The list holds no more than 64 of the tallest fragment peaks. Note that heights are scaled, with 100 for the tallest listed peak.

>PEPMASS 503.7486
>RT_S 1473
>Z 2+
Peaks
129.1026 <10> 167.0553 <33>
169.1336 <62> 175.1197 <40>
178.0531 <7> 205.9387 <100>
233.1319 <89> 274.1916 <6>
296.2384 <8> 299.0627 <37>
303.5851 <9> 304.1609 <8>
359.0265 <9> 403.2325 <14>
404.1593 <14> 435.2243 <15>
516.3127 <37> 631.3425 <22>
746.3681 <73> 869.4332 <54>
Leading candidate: M(ox)IDDLVER
Confidence: 99%
Precursor error: +2.5 ppm | Matched intensity: 44% | Backbone bonds with an ion: 6 of 7 | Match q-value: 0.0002 | Organism: Pyrococcus furiosus | Precursor neutral mass: 1005.483 Da
Peaks accounted for:
175.12  y1
304.16  y2
403.23  y3
516.31  y4
631.34  y5
746.37  y6
233.13  a2

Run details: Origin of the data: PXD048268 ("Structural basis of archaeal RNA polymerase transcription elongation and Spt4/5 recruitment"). The material is from Pyrococcus furiosus. The sample: strain: HisOnly; material: His-tag affinity eluate from cell lysate; genotype: plasmid expressing 6xHis-tag only; treatment: pulldown bait: His-tag only (control); time: 12 hours growth; medium: half-strength SME with yeast extract, peptone, pyruvate; setting: 95 °C, anaerobic. Digestion was done with trypsin. Spectra were acquired on Q Exactive HF.